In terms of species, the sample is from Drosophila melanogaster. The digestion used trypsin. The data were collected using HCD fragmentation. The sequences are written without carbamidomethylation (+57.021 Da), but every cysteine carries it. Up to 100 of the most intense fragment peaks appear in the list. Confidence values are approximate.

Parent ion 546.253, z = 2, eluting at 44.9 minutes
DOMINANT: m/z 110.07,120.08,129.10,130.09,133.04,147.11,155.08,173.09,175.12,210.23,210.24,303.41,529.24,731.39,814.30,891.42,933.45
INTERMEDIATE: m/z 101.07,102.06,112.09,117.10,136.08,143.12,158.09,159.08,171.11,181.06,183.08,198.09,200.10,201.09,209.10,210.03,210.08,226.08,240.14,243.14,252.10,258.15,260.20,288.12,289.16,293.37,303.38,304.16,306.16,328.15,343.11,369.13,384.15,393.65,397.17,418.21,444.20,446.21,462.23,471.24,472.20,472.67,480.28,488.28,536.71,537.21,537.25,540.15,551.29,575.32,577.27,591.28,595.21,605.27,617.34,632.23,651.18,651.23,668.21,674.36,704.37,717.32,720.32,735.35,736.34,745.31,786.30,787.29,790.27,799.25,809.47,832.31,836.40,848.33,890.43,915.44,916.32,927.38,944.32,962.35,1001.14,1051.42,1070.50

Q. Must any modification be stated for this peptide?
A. None.

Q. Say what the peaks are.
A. 102.06 = a1, 110.07 = immonium H, 129.10 = y1-H2O, 130.09 = y1-NH3, 133.04 = immonium C(cam), 136.08 = immonium Y, 147.11 = y1, 173.09 = a2, 183.08 = b2-H2O, 201.09 = b2, 260.20 = y2, 343.11 = b3-H2O, 446.21 = y8^2, 471.24 = int HGYL, 480.28 = y4, 537.25 = prec-H2O^2, 617.34 = y5, 651.23 = b7-H2O, 674.36 = y6, 731.39 = y7, 814.30 = b8-H2O, 832.31 = b8, 891.42 = y8, 927.38 = b9-H2O

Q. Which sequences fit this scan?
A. EACGGHGYLK (confidence 0.99)

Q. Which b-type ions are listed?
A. b2 and b8.

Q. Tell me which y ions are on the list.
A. y1, y2, y4, y5, y6, y7 and y8.